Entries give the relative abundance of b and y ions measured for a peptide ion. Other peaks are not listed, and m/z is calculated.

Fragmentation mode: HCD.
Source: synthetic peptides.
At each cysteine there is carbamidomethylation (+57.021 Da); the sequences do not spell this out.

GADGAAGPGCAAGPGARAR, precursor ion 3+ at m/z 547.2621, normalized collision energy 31
129.066 (rel. 9) b_2
175.119 (rel. 2) y_1
244.093 (rel. 13) b_3
301.114 (rel. 6) b_4
342.699 (rel. 1) y_7++
372.151 (rel. 8) b_5
378.217 (rel. 1) y_8++
413.736 (rel. 1) y_9++
443.188 (rel. 3) b_6
493.751 (rel. 2) y_10++
500.210 (rel. 2) b_7
522.262 (rel. 5) y_11++
570.788 (rel. 44) y_12++
599.299 (rel. 100) y_13++
634.817 (rel. 98) y_14++
670.336 (rel. 21) y_15++
684.390 (rel. 1) y_7
698.847 (rel. 29) y_16++
756.360 (rel. 24) y_17++

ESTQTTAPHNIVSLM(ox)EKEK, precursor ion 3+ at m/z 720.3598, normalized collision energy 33
147.113 (rel. 8) y_1
217.082 (rel. 7) b_2
276.155 (rel. 9) y_2
404.250 (rel. 7) y_3
490.260 (rel. 2) y_8++
533.293 (rel. 7) y_4
603.824 (rel. 3) y_10++
672.353 (rel. 21) y_11++
680.328 (rel. 11) y_5
720.879 (rel. 100) y_12++
756.398 (rel. 26) y_13++
793.412 (rel. 8) y_6
806.922 (rel. 33) y_14++
857.446 (rel. 68) y_15++
880.444 (rel. 48) y_7
921.475 (rel. 13) y_16++
971.999 (rel. 13) y_17++
979.513 (rel. 39) y_8
1015.515 (rel. 3) y_18++
1092.597 (rel. 9) y_9
1206.640 (rel. 15) y_10
1343.699 (rel. 3) y_11
1440.752 (rel. 5) y_12

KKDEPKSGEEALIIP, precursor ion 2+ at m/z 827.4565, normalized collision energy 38
116.071 (rel. 61) y_1
229.155 (rel. 34) y_2
257.197 (rel. 11) b_2
372.224 (rel. 7) b_3
500.259 (rel. 9) b_9++
501.267 (rel. 25) b_4
564.780 (rel. 11) b_10++
598.320 (rel. 8) b_5
600.299 (rel. 69) b_11++
656.841 (rel. 100) b_12++
713.383 (rel. 24) b_13++
726.414 (rel. 15) b_6
813.446 (rel. 13) b_7
1128.553 (rel. 8) b_10
1199.590 (rel. 22) b_11
1312.674 (rel. 42) b_12
1425.758 (rel. 18) b_13

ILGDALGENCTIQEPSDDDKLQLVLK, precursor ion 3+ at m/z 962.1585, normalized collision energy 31
147.113 (rel. 26) y_1
227.175 (rel. 59) b_2
260.197 (rel. 41) y_2
284.197 (rel. 11) b_3
359.265 (rel. 21) y_3
399.224 (rel. 21) b_4
470.261 (rel. 47) b_5
472.349 (rel. 16) y_4
536.324 (rel. 3) y_9++
583.345 (rel. 11) b_6
593.838 (rel. 5) y_10++
600.408 (rel. 16) y_5
685.880 (rel. 49) y_12++
713.492 (rel. 17) y_6
750.401 (rel. 4) y_13++
769.409 (rel. 4) b_8
814.430 (rel. 6) y_14++
841.587 (rel. 19) y_7
883.452 (rel. 4) b_9
921.496 (rel. 6) y_16++
956.614 (rel. 11) y_8
1043.483 (rel. 4) b_10
1058.533 (rel. 5) y_18++
1071.641 (rel. 10) y_9
1123.054 (rel. 4) y_19++
1144.530 (rel. 8) b_11
1151.565 (rel. 13) y_20++
1186.668 (rel. 6) y_10
1208.107 (rel. 4) y_21++
1243.626 (rel. 6) y_22++
1273.700 (rel. 11) y_11
1329.650 (rel. 4) y_24++
1369.681 (rel. 4) b_25++
1370.753 (rel. 100) y_12
1499.795 (rel. 17) y_13
1627.854 (rel. 11) y_14
1740.938 (rel. 4) y_15

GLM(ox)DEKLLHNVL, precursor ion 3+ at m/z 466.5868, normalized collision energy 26
132.102 (rel. 30) y_1
171.113 (rel. 24) b_2
231.170 (rel. 5) y_2
318.148 (rel. 4) b_3
345.213 (rel. 3) y_3
418.771 (rel. 3) y_7++
433.175 (rel. 5) b_4
482.272 (rel. 8) y_4
483.293 (rel. 9) y_8++
527.273 (rel. 17) b_9++
540.806 (rel. 14) y_9++
584.295 (rel. 48) b_10++
595.356 (rel. 7) y_5
614.324 (rel. 100) y_10++
633.829 (rel. 16) b_11++
708.440 (rel. 4) y_6
836.535 (rel. 4) y_7
916.481 (rel. 4) b_8
1080.605 (rel. 2) y_9

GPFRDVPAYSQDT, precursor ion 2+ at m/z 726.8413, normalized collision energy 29
120.066 (rel. 12) y_1
155.081 (rel. 3) b_2
235.092 (rel. 18) y_2
302.150 (rel. 1) b_3
336.677 (rel. 1) b_6++
363.151 (rel. 15) y_3
385.203 (rel. 6) b_7++
420.722 (rel. 11) b_8++
450.183 (rel. 15) y_4
458.251 (rel. 5) b_4
502.253 (rel. 25) b_9++
545.769 (rel. 13) b_10++
573.278 (rel. 35) b_5
609.799 (rel. 3) b_11++
613.246 (rel. 6) y_5
649.804 (rel. 2) y_11++
667.312 (rel. 5) b_12++
672.346 (rel. 100) b_6
684.284 (rel. 1) y_6
769.399 (rel. 8) b_7
781.336 (rel. 28) y_7
840.436 (rel. 67) b_8
880.405 (rel. 1) y_8
1003.500 (rel. 77) b_9
1090.532 (rel. 25) b_10
1151.533 (rel. 1) y_10
1218.590 (rel. 12) b_11
1298.601 (rel. 1) y_11
1333.617 (rel. 2) b_12

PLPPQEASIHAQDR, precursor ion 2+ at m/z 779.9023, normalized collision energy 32
175.119 (rel. 3) y_1
211.144 (rel. 2) b_2
489.242 (rel. 2) y_4
577.781 (rel. 1) y_10++
626.300 (rel. 25) y_5
626.307 (rel. 25) y_11++
674.834 (rel. 100) y_12++
826.417 (rel. 2) y_7
897.454 (rel. 4) y_8
1026.496 (rel. 5) y_9
1154.555 (rel. 1) y_10
1251.608 (rel. 7) y_11
1348.660 (rel. 4) y_12

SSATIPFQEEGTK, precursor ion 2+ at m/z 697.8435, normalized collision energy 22
147.113 (rel. 2) y_1
175.071 (rel. 1) b_2
246.108 (rel. 1) b_3
347.156 (rel. 15) b_4
434.225 (rel. 1) y_4
460.240 (rel. 19) b_5
468.227 (rel. 8) y_8++
524.769 (rel. 2) y_9++
563.267 (rel. 1) y_5
575.293 (rel. 1) y_10++
610.812 (rel. 3) y_11++
838.394 (rel. 2) y_7
935.447 (rel. 100) y_8
961.463 (rel. 1) b_9
1048.531 (rel. 6) y_9
1149.579 (rel. 4) y_10

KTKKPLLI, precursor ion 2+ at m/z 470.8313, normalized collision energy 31
132.102 (rel. 41) y_1
230.150 (rel. 36) b_2
245.186 (rel. 74) y_2
348.742 (rel. 18) b_6++
358.245 (rel. 21) b_3
405.284 (rel. 100) b_7++
406.784 (rel. 9) y_7++
455.323 (rel. 78) y_4
486.340 (rel. 26) b_4
583.418 (rel. 30) y_5
696.477 (rel. 57) b_6
711.513 (rel. 54) y_6
809.561 (rel. 31) b_7
812.560 (rel. 89) y_7

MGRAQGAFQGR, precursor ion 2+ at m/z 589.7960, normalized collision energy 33
175.119 (rel. 72) y_1
189.069 (rel. 9) b_2
232.140 (rel. 21) y_2
336.666 (rel. 4) b_7++
345.170 (rel. 55) b_3
360.199 (rel. 18) y_3
382.196 (rel. 4) y_7++
410.200 (rel. 9) b_8++
416.207 (rel. 23) b_4
474.229 (rel. 8) b_9++
495.765 (rel. 19) y_9++
502.740 (rel. 4) b_10++
507.267 (rel. 27) y_4
524.276 (rel. 15) y_10++
544.266 (rel. 24) b_5
578.305 (rel. 20) y_5
601.287 (rel. 16) b_6
635.326 (rel. 100) y_6
672.325 (rel. 61) b_7
763.385 (rel. 60) y_7
819.393 (rel. 59) b_8
834.422 (rel. 93) y_8
947.452 (rel. 43) b_9
1004.473 (rel. 43) b_10

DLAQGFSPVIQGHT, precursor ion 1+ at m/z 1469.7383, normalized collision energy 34
229.118 (rel. 13) b_2
257.124 (rel. 35) y_2
300.155 (rel. 11) b_3
314.146 (rel. 31) y_3
428.214 (rel. 10) b_4
442.204 (rel. 51) y_4
485.235 (rel. 20) b_5
555.289 (rel. 59) y_5
654.357 (rel. 3) y_6
719.336 (rel. 28) b_7
751.410 (rel. 100) y_7
816.389 (rel. 8) b_8
838.442 (rel. 34) y_8
915.457 (rel. 15) b_9
985.510 (rel. 6) y_9
1028.541 (rel. 7) b_10
1042.532 (rel. 17) y_10
1156.600 (rel. 2) b_11
1170.590 (rel. 3) y_11
1213.621 (rel. 3) b_12
1241.627 (rel. 5) y_12
1350.680 (rel. 6) b_13
1354.711 (rel. 3) y_13